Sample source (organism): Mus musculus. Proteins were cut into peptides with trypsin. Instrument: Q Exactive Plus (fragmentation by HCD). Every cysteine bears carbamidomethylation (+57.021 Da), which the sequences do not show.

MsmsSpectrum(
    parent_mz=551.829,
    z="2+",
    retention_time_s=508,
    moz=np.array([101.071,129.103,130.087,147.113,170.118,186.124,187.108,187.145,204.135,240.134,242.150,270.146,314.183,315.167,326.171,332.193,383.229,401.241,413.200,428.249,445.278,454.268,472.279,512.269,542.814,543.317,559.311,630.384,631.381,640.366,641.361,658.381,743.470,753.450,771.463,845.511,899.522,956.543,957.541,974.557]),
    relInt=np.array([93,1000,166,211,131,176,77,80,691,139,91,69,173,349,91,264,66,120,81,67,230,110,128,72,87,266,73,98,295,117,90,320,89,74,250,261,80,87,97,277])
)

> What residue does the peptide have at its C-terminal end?
That is lysine (K).

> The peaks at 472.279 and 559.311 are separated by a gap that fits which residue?
gap=87.032; residue=serine (S); residue mass=87.032

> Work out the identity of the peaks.
147.113 y(1) +K
204.135 y(2) +G
332.193 y(3) +Q
445.278 y(4) +L
631.381 y(6) +SV
845.511 y(7) +K[+86.0368]
974.557 y(8) +E
472.279 b(3) +KEK[+86.0368]
559.311 b(4) +S
658.381 b(5) +V
771.463 b(6) +L
899.522 b(7) +Q
956.543 b(8) +G
129.103 y(1)-H2O
130.087 y(1)-NH3
186.124 y(2)-H2O
187.108 y(2)-NH3
314.183 y(3)-H2O
315.167 y(3)-NH3
428.249 y(4)-NH3
240.134 b(2)-H2O
454.268 b(3)-H2O
640.366 b(5)-H2O
753.450 b(6)-H2O
630.384 a(5)
743.470 a(6)
543.317 precursor-NH3 2+
242.150 internal LQ
383.229 internal K[+86.0368]SV-H2O
401.241 internal K[+86.0368]SV
101.071 Q immonium
957.541 b(8) isotope

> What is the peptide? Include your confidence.
1. KEK[+86.0368]SVLQGK	90%